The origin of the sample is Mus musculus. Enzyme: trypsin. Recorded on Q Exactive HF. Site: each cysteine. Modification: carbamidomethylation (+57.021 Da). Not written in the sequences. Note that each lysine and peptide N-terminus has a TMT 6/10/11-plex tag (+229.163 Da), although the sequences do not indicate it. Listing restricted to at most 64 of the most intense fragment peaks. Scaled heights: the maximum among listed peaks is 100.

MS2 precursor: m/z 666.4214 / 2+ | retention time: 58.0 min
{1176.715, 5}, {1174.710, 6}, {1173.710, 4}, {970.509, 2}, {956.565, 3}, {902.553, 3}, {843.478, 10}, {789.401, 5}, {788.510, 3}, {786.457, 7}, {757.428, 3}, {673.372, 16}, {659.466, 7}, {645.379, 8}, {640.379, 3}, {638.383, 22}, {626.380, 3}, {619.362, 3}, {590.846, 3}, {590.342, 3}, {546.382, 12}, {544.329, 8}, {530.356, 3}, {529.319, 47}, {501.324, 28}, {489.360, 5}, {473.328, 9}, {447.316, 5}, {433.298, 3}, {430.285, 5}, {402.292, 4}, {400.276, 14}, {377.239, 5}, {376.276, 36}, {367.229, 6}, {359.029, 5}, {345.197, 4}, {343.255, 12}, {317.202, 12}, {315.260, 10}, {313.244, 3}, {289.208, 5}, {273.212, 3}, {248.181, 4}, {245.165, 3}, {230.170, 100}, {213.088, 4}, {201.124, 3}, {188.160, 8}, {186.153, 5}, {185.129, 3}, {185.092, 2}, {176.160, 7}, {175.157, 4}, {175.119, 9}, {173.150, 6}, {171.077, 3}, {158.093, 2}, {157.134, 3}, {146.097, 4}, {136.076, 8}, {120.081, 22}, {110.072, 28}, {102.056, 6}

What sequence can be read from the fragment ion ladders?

Neutral precursor mass: 1330.828 Da, from m/z 666.4214 at charge 2+.

From a start of water plus a proton (19.018), the y ions read from the C-terminal end:
y1 376.276: +357.258 = K(+229.16)
y2 489.360: +113.084 = L/I
y3 546.382: +57.022 = G
y4 659.466: +113.084 = L/I
y5 788.510: +129.044 = E
y6 902.553: +114.043 = N
The whole peptide (MH+) lies 429.28 above the last y ion, matching maybe L/I + S, or T + V, after taking off the terminal +229.16; order not shown

Here is the b series, read from the N-terminus and starting from a proton (1.007):
b1 317.202: +316.195 = S with the terminal +229.16
b2 430.285: +113.083 = L/I
b3 544.329: +114.044 = N
b4 673.372: +129.043 = E
b5 786.457: +113.085 = L/I
b6 843.478: +57.021 = G
b7 956.565: +113.087 = L/I
Going from the last b ion to the whole peptide (MH+ minus water): 357.26 = K(+229.16)

The match is the peptide SLNELGIK. Its calculated mass is 1330.823 Da. The steps do not tell L from I, so the letters chosen there are not shown by the ladders.

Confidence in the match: confident, 99%
Fragment annotation:
E immonium: 102.056
intact tag: 230.170
a1: 289.208
b1: 317.202
y1: 376.276
a2: 402.292
b2: 430.285
y2: 489.360
b3: 544.329
y3: 546.382
a4: 645.379
y4: 659.466
b4: 673.372
b5: 786.457
y5: 788.510
b6: 843.478
y6: 902.553
b7: 956.565